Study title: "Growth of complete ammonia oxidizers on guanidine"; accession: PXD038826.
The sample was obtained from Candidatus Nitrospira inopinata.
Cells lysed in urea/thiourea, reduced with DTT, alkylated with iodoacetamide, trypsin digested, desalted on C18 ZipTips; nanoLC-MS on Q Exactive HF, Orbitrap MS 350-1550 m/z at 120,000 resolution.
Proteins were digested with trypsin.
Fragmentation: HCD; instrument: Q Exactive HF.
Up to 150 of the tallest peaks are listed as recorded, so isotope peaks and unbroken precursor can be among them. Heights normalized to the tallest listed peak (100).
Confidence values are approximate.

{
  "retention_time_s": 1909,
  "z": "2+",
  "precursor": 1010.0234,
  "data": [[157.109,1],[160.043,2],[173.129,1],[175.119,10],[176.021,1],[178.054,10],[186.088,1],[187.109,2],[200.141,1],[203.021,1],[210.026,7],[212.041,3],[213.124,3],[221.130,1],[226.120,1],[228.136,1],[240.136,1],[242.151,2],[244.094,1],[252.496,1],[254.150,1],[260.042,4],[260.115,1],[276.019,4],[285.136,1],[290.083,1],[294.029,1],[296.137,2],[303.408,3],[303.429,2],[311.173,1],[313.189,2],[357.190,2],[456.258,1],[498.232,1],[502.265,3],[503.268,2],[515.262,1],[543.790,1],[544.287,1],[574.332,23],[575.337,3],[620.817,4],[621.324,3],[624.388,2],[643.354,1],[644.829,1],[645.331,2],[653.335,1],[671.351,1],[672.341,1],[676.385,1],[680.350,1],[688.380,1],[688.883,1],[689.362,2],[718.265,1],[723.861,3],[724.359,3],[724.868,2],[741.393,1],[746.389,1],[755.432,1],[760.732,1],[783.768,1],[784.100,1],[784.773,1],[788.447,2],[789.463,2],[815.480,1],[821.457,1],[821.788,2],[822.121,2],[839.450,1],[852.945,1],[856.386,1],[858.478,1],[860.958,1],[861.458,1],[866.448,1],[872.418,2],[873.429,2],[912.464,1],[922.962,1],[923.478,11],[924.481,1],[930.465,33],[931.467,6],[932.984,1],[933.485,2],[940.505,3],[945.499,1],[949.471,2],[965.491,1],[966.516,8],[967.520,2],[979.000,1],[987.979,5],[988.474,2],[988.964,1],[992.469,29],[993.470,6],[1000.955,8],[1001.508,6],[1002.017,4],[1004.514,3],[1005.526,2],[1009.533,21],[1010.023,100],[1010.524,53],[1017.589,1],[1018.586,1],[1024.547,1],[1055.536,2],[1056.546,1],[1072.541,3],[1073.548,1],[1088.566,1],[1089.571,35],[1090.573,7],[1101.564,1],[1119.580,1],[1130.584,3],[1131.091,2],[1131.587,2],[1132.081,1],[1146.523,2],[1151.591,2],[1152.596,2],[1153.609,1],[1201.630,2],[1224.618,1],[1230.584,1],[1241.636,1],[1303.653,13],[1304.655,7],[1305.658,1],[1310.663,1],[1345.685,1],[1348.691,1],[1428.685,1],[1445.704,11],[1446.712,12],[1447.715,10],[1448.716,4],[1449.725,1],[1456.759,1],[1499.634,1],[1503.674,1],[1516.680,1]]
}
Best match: RAYTIAIANDPSGN[Deamidated]GAITGR (70%)
Annotated peaks: 157.109 y1-H2O, 175.119 y1, 242.151 GAI internal, 244.094 N[Deamidated]GA internal, 574.332 y6, 575.337 y6 isotope, 671.351 y7-H2O, 676.385 b6, 689.362 y7, 789.463 b7, 912.464 y10-H2O, 922.962 b19^2, 930.465 y10, 931.467 y10 isotope, 1001.508 precursor-NH3^2, 1002.017 precursor-NH3^2 isotope, 1010.023 precursor^2, 1010.524 precursor^2 isotope, 1072.541 b10-NH3, 1073.548 b10-NH3 isotope, 1089.571 b10, 1090.573 b10 isotope, 1230.584 y13, 1428.685 b14-NH3, 1445.704 b14, 1446.712 b14 isotope, 1447.715 b14 2nd isotope, 1448.716 b14 3rd isotope